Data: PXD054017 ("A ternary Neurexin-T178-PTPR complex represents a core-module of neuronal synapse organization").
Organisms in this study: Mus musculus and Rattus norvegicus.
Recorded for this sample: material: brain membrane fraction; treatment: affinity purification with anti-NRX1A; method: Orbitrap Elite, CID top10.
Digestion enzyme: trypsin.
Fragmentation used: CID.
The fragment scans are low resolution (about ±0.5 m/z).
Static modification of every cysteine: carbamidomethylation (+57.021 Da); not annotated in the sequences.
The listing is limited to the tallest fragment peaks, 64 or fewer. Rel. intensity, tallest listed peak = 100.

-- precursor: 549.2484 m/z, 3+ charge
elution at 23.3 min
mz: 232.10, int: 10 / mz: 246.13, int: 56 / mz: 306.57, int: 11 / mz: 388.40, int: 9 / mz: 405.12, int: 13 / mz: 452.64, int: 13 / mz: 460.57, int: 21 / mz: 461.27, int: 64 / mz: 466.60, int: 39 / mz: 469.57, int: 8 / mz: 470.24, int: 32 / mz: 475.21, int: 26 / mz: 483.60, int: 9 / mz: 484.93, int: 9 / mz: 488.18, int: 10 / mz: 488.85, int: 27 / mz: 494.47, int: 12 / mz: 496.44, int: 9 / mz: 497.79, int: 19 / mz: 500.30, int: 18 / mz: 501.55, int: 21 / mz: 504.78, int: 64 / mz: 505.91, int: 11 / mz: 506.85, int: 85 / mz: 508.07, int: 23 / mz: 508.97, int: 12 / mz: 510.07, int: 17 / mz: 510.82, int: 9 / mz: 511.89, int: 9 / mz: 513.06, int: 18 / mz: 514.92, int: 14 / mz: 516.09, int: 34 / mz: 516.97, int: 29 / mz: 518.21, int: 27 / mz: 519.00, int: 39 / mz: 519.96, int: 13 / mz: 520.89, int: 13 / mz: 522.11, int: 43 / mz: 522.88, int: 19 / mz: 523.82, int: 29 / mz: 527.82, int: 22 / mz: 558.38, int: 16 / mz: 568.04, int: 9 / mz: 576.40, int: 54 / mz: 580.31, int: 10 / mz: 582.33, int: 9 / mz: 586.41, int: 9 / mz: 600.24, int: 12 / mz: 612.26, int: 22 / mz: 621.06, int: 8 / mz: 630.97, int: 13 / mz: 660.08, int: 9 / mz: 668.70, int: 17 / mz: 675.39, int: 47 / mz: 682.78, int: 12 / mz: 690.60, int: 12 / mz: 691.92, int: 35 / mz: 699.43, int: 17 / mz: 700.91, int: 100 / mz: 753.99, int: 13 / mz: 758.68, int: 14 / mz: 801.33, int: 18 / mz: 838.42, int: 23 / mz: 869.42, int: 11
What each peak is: 246.13 -> y2 | 612.26 -> y5 | 523.82 -> y9^2+ | 580.31 -> y10^2+ | 630.97 -> y11^2+ | 699.43 -> y12^2+ | 600.24 -> b5 | 586.41 -> b10^2+ | 700.91 -> b12^2+ | 691.92 -> b12-H2O^2+ | 475.21 -> y4 or y8^2+
Peptide call: M(+15.99)THTLPSSYHNDAR (99%)
Chemical formula: C68H104N22O24S
Theoretical neutral mass: 1644.7315 Da
Error: -4.9 ppm
Intensity explained: 23%
Bond coverage: 7 of 13
Source protein: Liprin-alpha-2 (Ppfia2, Q8BSS9)
Location: 784-797
Observed mass: 1644.723 Da
Residues whose order the peaks leave open: M1-T2, P6-Y9, N11-D12, A13-R14